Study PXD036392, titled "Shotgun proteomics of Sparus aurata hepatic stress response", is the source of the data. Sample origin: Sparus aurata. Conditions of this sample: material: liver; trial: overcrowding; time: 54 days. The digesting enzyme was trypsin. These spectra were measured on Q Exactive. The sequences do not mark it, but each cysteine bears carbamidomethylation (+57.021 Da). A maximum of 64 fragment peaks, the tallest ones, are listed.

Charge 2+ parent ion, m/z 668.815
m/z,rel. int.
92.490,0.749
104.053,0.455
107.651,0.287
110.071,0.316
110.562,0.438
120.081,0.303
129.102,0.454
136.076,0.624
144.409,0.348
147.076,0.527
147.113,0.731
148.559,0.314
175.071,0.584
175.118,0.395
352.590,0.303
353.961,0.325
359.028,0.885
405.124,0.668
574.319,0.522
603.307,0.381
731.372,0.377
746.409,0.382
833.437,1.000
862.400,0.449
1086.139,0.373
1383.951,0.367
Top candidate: SSDDVSTAADQLK
Estimated confidence: high
Matched intensity: 39% | Backbone bonds with an ion: 6 of 12 | Protein's organism: Sparus aurata
Interpreted peaks:
- y1, 147.11
- y5, 574.32
- y7, 746.41
- y8, 833.44
- b2, 175.07
- b4, 405.12
- y1-18, 129.10
- a2, 147.08